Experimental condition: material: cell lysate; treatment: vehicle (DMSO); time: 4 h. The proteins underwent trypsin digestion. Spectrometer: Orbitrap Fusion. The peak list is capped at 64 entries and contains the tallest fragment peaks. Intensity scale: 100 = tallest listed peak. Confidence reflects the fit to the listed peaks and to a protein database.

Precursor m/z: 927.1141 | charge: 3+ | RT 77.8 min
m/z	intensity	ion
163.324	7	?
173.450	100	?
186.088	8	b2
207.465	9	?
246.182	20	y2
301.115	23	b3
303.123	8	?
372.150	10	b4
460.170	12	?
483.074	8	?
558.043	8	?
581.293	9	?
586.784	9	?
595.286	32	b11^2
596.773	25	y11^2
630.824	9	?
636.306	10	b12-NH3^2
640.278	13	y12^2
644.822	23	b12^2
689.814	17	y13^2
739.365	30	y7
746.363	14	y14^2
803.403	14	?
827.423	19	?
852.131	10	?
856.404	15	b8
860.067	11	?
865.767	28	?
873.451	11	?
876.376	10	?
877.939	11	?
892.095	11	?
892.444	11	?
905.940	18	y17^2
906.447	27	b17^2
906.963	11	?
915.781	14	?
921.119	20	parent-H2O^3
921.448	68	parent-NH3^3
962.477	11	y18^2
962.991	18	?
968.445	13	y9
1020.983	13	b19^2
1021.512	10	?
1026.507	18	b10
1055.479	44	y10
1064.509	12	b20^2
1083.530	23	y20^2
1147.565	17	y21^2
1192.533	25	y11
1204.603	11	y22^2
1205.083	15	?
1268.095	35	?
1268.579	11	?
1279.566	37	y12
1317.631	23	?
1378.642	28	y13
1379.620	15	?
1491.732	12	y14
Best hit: ANDANKNQLGYVIVSHSNDSYGGEVK
ID confidence: 0.99
Mods: none; Formula: C118H183N35O43; Error: -0.2 ppm; Cleavages seen: 18 of 25; Protein match: Ion-translocating oxidoreductase complex subunit G (rnfG, C0D2Y4); Taxon: [Clostridium] asparagiforme; Observed mass: 2778.320 Da; Residues whose order the peaks leave open: A1-N2, N7-Q8, N18-D19, Y21-E24, V25-K26